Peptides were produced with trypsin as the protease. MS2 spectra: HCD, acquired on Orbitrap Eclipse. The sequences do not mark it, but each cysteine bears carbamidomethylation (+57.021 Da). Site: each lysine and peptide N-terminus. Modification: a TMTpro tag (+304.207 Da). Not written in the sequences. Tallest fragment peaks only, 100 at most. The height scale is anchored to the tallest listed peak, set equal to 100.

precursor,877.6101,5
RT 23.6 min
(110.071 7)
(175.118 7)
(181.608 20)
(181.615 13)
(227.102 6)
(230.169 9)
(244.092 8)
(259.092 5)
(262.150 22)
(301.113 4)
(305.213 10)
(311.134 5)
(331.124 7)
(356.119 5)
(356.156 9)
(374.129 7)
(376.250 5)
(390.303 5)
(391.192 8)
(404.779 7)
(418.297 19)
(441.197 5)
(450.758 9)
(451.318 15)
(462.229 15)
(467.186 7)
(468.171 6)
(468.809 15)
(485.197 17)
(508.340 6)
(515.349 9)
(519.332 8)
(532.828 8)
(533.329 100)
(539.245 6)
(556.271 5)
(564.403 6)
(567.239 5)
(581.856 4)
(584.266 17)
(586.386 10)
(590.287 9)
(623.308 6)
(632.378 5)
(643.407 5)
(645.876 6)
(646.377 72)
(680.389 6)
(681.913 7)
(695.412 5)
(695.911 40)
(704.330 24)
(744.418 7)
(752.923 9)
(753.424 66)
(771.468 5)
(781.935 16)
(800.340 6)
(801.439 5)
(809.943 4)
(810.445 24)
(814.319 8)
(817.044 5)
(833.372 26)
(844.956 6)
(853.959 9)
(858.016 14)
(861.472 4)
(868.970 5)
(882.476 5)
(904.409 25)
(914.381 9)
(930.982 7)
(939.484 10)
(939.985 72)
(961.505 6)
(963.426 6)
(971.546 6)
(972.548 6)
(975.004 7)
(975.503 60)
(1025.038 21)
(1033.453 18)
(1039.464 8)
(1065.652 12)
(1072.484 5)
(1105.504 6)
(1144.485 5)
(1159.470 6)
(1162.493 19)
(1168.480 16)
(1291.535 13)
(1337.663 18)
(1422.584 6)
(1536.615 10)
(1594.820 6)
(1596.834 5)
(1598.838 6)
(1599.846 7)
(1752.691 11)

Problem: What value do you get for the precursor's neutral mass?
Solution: Taking the proton mass 1.00728 off the m/z and then multiplying by 5 gives 4383.014 Da.

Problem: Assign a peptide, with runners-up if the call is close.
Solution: AKQEPEVN[+0.9840]GGSGDAVPSGNEVSENMEEEAENQAESR
Confidence: very strong

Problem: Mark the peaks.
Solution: 175.118 (y1) | 227.102 (internal EP) | 244.092 (internal NE) | 259.092 (internal EE) | 262.150 (y2) | 301.113 (internal GNE) | 305.213 (cleaved tag) | 331.124 (internal SEN) | 356.156 (internal PSGN) | 376.250 (b1) | 391.192 (y3) | 404.779 (b2^2) | 441.197 (internal PEVN[+0.9840]) | 462.229 (y4) | 468.809 (b3^2) | 485.197 (internal PSGNE) | 533.329 (b4^2) | 581.856 (b5^2) | 584.266 (internal PSGNEV) | 590.287 (y5) | 646.377 (b6^2) | 695.911 (b7^2) | 704.330 (y6) | 744.418 (b8-H2O^2) | 753.424 (b8^2) | 781.935 (b9^2) | 801.439 (b10-H2O^2) | 810.445 (b10^2) | 833.372 (y7) | 844.956 (b11-H2O^2) | 853.959 (b11^2) | 882.476 (b12^2) | 904.409 (y8) | 930.982 (b13-H2O^2) | 939.985 (b13^2) | 975.503 (b14^2) | 1025.038 (b15^2) | 1033.453 (y9) | 1065.652 (b4) | 1144.485 (y10-H2O) | 1159.470 (y21-H2O^2) | 1162.493 (y10) | 1168.480 (y21^2) | 1291.535 (y11) | 1422.584 (y12) | 1536.615 (y13) | 1752.691 (y15)

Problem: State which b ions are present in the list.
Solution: b1, b2, b3, b4, b5, b6, b7, b8, b9, b10, b11, b12, b13, b14 and b15.